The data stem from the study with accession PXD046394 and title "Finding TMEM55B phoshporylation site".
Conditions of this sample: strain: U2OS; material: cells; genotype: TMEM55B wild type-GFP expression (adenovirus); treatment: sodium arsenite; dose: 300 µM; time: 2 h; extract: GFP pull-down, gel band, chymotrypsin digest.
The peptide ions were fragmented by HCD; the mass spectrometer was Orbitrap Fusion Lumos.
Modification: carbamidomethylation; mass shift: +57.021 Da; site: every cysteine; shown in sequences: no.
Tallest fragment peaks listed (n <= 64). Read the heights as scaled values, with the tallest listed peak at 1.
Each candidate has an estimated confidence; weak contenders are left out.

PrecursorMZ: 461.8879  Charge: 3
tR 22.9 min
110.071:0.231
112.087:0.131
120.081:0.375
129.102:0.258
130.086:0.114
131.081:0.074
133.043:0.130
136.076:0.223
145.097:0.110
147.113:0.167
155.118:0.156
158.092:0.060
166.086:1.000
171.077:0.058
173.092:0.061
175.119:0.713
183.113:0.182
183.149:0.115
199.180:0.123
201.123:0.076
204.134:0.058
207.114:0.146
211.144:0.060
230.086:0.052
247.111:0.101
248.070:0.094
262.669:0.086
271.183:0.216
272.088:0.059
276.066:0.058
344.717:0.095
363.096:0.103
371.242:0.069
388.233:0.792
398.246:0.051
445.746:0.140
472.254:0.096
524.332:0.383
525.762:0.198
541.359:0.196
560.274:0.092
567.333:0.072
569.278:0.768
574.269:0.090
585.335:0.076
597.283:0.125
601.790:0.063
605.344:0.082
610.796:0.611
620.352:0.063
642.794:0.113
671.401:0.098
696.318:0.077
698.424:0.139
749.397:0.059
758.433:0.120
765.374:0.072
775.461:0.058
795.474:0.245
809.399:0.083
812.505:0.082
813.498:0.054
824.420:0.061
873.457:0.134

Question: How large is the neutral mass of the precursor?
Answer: 1382.642 Da = 3 × (m/z − 1.00728).

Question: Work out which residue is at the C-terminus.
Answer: R = arginine.

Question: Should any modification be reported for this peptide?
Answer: Yes - oxidation on M2.

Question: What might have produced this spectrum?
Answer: VM(ox)SCDSFPIRR (confident)

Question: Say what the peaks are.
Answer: 388.233 y6^2, 569.278 y9^2, 175.119 y1, 610.796 y10-64^2, 524.332 y4-17, 120.081 immonium F, 271.183 y4^2, 525.762 y8^2, 541.359 y4, 183.113 b2-64, 445.746 y7^2, 873.457 y7-17, 112.087 immonium R-17, 133.043 immonium C(cam), 758.433 y6-17, 183.149 internal PI-28, 642.794 y10^2, 363.096 internal SCD, 247.111 b2, 671.401 y5-17, 344.717 y5^2, 248.070 internal SC, 560.274 y9-18^2, 262.669 y4-17^2, 211.144 internal PI, 158.092 y1-17, 775.461 y6, 276.066 internal CD

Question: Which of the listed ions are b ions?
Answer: b2.

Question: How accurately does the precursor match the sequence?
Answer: The deviation from the calculated m/z of 461.8884 is -1.2 ppm.

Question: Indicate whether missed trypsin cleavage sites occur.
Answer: Number missed: 1, directly after R10.

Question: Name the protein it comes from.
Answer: Zinc finger CCCH-type antiviral protein 1 (ZC3HAV1, Q7Z2W4), residues 578 to 588.